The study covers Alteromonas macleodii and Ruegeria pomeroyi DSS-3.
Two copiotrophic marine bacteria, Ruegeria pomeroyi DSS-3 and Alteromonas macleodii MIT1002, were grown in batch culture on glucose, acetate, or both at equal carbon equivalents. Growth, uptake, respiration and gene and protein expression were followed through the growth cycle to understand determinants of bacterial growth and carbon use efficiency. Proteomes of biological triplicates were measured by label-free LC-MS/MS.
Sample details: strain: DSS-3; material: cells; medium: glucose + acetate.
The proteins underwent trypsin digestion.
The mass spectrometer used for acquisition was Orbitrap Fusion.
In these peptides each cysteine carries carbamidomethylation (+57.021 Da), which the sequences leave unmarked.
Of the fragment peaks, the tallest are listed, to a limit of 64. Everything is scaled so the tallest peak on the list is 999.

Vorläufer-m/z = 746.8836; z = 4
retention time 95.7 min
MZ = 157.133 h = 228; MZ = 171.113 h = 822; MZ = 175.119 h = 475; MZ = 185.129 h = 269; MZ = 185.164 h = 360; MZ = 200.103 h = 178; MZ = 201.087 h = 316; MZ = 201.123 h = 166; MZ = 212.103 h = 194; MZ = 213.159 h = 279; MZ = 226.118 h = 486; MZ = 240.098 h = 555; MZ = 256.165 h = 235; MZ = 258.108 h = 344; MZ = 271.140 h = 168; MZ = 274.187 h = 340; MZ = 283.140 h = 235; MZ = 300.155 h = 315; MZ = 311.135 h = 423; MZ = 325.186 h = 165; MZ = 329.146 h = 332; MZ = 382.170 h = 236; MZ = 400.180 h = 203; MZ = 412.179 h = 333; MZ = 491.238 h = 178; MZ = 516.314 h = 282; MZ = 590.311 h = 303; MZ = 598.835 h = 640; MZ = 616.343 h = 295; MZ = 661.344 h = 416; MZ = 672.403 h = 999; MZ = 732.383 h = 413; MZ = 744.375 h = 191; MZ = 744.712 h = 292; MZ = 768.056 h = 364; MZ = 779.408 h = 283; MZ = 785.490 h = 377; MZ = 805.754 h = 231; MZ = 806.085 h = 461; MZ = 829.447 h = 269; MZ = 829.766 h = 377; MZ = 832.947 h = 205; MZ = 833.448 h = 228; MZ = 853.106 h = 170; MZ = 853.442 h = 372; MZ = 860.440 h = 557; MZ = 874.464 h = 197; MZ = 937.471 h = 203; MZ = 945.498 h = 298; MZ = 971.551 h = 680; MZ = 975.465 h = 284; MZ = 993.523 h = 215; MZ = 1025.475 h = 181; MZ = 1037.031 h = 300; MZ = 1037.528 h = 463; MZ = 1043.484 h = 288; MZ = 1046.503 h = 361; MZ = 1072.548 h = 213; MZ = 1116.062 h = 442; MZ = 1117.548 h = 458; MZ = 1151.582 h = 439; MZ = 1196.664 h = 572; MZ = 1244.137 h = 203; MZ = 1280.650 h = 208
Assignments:
y1	175.119
y4	491.238
y5	590.311
y6	661.344
y7	732.383
y8	860.440
y9	975.465
y10	1046.503
y11	1117.548
y19++	993.523
y20++	1037.031
y21++	1072.548
y22++	1116.062
y22+++	744.375
y23++	1151.582
y23+++	768.056
y24+++	805.754
y26+++	853.106
b2	171.113
b3	300.155
b29+++	937.471
int(AAL)	256.165
int(AAD)	258.108
int(QAA)	271.140
int(AEQ-H2O)	311.135
int(AEQ)	329.146
int(AEQA)	400.180
y22+++ M+1	744.712
y24+++ M+1	806.085
y26+++ M+1	853.442
y20++ M+1	1037.528
Ranked matches:
- VAEQAALASASLIGRGDEKAADQAAVNAMR (confidence 99%)
Modified residues: none | Formula: C123H210N40O44S | Matched intensity: 49% | Backbone bonds with an ion: 18 of 29 | Protein: Fructose-1,6-bisphosphatase (glpX, Q5LSN4) | Position in protein: 16-45